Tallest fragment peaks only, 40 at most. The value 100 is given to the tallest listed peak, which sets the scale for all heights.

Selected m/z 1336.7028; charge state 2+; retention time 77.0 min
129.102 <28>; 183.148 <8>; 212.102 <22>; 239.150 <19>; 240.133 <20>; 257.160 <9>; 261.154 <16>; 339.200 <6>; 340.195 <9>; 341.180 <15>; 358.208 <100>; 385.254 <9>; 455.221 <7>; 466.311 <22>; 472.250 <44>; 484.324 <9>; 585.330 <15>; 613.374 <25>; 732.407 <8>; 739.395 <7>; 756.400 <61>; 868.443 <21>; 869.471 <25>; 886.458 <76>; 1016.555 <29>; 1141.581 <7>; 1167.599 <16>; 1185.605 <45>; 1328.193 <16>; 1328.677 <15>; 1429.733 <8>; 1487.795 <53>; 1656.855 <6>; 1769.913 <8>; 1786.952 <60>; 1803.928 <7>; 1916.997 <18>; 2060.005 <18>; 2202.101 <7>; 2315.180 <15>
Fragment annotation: 261.154 = y(2) +NK; 358.208 = y(3) +P; 472.250 = y(4) +N; 585.330 = y(5) +L; 756.400 = y(7) +GN; 869.471 = y(8) +I; 1016.555 = y(9) +F; 1487.795 = y(13); 1786.952 = y(16) +PTT; 2060.005 = y(19) +GSE; 257.160 = b(2) +KQ; 385.254 = b(3) +K; 484.324 = b(4) +V; 613.374 = b(5) +E; 886.458 = b(8) +GSE; 1185.605 = b(11) +PTT; 1429.733 = b(13) +PF; 1656.855 = b(15) +NL; 1803.928 = b(16) +F; 1916.997 = b(17) +I; 2315.180 = b(21); 129.102 = y(1)-18; 340.195 = y(3)-18; 341.180 = y(3)-17; 455.221 = y(4)-17; 1769.913 = y(16)-17; 239.150 = b(2)-18; 240.133 = b(2)-17; 466.311 = b(4)-18; 739.395 = b(7)-18; 868.443 = b(8)-18; 1167.599 = b(11)-18; 1328.193 = precursor-17^2+; 212.102 = int. NP; 732.407 = int. PFNLFI
Putative peptide: KQKVEGSEPTTPFNLFIGNLNPNK
Confidence: 0.99
Next best: none close
Modified residues: none
Molecular formula: C120H190N32O37
Precursor error: -2.2 ppm
Bonds covered: 14 of 23
Source protein: Nucleolin (Ncl, P09405)
Residues: 297-320
Precursor neutral mass: 2671.391 Da

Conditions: Species sampled: Mus musculus. Experimental condition: material: male germ cells; fraction: fraction 5. Proteins were proteolysed with trypsin. Measured on Q Exactive HF (HCD).